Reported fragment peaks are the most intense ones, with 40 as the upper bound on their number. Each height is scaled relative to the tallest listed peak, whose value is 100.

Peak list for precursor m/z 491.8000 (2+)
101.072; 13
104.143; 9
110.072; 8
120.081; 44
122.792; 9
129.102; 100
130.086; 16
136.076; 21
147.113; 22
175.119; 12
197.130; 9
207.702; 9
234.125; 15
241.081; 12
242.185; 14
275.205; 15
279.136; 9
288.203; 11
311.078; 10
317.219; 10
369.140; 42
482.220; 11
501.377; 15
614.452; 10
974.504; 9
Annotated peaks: [(147.113, "y1 +K"), (275.205, "y2 +K"), (501.377, "y4 +LL"), (614.452, "y5 +L"), (241.081, "b2 +(pyro)-QE"), (369.140, "b3 +Q"), (482.220, "b4 +L"), (129.102, "y1-18"), (130.086, "y1-17"), (101.072, "imm(Q)")]
Candidate: (pyro)-QEQLLLKK (secure)
Modified residues: cyclisation to pyroglutamate on the N-terminus
Calculated monoisotopic mass: 981.5859 Da
Precursor error: -0.4 ppm
Matched intensity: 56%
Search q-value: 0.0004
Taxon: Homo sapiens
Neutral mass: 981.585 Da
Residues whose order the peaks leave open: Q1-E2

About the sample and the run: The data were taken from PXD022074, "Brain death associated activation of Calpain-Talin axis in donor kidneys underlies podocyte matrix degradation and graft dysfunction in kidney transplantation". The sample analysed here came from Homo sapiens. Experimental condition: run type: fraction series; material: kidney cortex biopsy, pooled; fraction: gel slice 09. Proteins were cut into peptides with trypsin. Mass spectrometer used: Q Exactive HF.